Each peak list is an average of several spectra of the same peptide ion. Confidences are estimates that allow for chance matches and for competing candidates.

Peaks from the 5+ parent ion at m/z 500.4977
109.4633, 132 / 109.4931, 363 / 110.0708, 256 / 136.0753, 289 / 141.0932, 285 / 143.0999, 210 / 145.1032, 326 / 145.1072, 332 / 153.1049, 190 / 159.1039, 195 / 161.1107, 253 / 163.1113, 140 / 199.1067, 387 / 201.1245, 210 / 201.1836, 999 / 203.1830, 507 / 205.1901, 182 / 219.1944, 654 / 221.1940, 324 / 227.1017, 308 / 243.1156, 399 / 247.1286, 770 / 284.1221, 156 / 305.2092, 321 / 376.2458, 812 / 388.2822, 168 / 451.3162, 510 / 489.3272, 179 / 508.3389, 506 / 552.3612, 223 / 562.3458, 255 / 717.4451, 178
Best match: [+304.2054]-ALDLASK[+304.2054]PEGTGTPTK[+304.2054], 0.90
PTMs: an iTRAQ 8-plex tag on the N-terminus, an iTRAQ 8-plex tag on K7 and an iTRAQ 8-plex tag on K16
Share of listed intensity explained: 20%
Cleavages seen: 5 of 15
Protein: Uncharacterized protein At2g37660, chloroplastic (At2g37660, O80934)
Location: 297-312
Species: Arabidopsis thaliana
Residues the ladder does not order: D3-L4, A5-P14
Fragment ions: intact tag at 305.2092; b1 at 376.2458; y1 at 451.3162; b2 at 489.3272; y2 at 552.3612; b4 at 717.4451

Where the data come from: Organism: Arabidopsis thaliana. The data were collected using HCD fragmentation.